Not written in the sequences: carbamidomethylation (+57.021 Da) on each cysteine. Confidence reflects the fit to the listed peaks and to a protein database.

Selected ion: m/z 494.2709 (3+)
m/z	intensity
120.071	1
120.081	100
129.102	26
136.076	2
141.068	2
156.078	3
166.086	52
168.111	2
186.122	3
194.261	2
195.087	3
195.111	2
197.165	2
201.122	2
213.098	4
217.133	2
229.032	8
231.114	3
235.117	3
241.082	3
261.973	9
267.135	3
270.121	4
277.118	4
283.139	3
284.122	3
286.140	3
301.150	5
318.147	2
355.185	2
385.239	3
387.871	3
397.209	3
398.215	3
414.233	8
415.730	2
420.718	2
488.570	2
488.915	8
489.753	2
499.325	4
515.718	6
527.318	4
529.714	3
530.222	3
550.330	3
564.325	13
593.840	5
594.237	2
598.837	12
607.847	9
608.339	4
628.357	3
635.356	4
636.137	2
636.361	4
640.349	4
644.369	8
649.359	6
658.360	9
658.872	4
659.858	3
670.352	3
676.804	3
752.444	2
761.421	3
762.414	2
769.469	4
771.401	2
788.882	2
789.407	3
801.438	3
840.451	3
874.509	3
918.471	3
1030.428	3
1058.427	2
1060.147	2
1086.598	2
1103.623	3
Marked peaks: {"166.086": "y1 +F", "267.135": "y2 +T", "186.122": "b2 +KG", "301.150": "b3 +D", "414.233": "b4 +I", "527.318": "b5 +I", "628.357": "b6 +T", "564.325": "b10++", "607.847": "b11++ +S", "658.360": "b12++ +T", "168.111": "b2-H2O", "283.139": "b3-H2O", "284.122": "b3-NH3", "397.209": "b4-NH3", "598.837": "b11-H2O++", "649.359": "b12-H2O++", "499.325": "a5", "286.140": "int(GDI)", "120.081": "imm F"}
ID: KGDIITIRTESTF (high)
Modifications: none; Calculated monoisotopic mass: 1479.7933 Da; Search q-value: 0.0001; Source protein: Myelin P2 protein (PMP2, P02689); Position in protein: 46-58; Organism: Homo sapiens

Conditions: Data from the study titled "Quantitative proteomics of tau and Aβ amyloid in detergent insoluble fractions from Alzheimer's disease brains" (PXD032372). The sample is from Homo sapiens. Sample details: material: frontal cortex; clinical group: Alzheimer's disease. The peptides come from proteins digested with Lys-N. Acquired on Orbitrap Eclipse with HCD.